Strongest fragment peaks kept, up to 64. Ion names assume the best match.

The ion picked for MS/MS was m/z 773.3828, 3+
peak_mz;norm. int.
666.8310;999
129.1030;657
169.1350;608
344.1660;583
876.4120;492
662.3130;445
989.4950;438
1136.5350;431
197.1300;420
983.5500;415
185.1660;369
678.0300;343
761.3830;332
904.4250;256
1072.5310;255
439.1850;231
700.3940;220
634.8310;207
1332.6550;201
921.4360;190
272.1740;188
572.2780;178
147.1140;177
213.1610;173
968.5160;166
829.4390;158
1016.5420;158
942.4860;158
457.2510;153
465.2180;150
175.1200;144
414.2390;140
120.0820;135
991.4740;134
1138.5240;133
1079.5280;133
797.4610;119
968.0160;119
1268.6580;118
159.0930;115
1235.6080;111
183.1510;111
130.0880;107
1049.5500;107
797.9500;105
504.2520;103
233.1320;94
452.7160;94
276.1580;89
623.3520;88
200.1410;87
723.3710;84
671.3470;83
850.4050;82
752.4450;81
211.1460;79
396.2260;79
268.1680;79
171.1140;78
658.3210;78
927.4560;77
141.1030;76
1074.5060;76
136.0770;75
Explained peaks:
- 147.1140: y1
- 465.2180: y4
- 904.4250: y8
- 452.7160: y8^2+
- 991.4740: y9
- 414.2390: b4
- 752.4450: b8
- 927.4560: b18^2+
- 129.1030: y1-H2O
- 130.0880: y1-NH3
- 396.2260: b4-H2O
Call: GDKLPLGAPSLMM[Oxidation]SPQDVNM[Oxidation]GK - unlikely, 35%; GDKLPLGAPSLM[Oxidation]MSPQDVNM[Oxidation]GK - unlikely, 25%
Neutral mass: 2317.127 Da

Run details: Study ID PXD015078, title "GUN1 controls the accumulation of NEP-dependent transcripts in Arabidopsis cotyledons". The sample analysed here came from Arabidopsis thaliana. Sample conditions: strain: Col-0; genotype: wild type; material: seedlings (cotyledons); treatment: lincomycin; time: 6 days after sowing; extract: soluble protein fraction. The digest was prepared with trypsin. Acquired on Q Exactive.